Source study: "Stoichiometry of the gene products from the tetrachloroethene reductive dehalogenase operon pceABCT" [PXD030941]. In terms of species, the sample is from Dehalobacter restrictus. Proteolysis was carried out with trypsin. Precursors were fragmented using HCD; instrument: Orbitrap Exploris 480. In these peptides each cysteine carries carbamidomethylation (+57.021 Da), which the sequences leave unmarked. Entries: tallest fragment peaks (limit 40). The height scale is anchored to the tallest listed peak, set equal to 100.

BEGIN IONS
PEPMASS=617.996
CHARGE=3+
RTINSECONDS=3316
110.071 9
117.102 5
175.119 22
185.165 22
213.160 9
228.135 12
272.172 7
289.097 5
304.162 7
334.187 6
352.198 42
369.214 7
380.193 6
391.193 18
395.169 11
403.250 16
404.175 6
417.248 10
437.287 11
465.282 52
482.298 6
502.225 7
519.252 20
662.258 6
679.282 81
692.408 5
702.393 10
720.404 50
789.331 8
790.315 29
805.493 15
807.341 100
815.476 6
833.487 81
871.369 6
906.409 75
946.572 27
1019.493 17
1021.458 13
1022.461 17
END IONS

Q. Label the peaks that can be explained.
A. 175.119 = y1+ +R | 304.162 = y2+ +E | 391.193 = y3+ +S | 519.252 = y4+ +Q | 679.282 = y5+ +C | 807.341 = y6+ +Q | 404.175 = y6++ | 906.409 = y7+ +V | 1019.493 = y8+ +I | 352.198 = b3+ +ITH | 465.282 = b4+ +L | 720.404 = b7+ +PTG | 833.487 = b8+ +I | 417.248 = b8++ | 946.572 = b9+ +I | 502.225 = y4-NH3+ | 662.258 = y5-NH3+ | 789.331 = y6-H2O+ | 790.315 = y6-NH3+ | 395.169 = y6-H2O++ | 334.187 = b3-H2O+ | 702.393 = b7-H2O+ | 815.476 = b8-H2O+ | 437.287 = a4+ | 692.408 = a7+ | 805.493 = a8+ | 185.165 = internal-IV-CO | 213.160 = internal-IV | 228.135 = internal-VQ | 289.097 = internal-QC | 369.214 = internal-LPTG | 482.298 = internal-PTGII | 110.071 = immonium H

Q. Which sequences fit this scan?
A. ITHLPTGIIVQCQSER (prob. 99%)

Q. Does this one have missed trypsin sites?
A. None.

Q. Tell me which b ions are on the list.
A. b3, b4, b7, b8 and b9.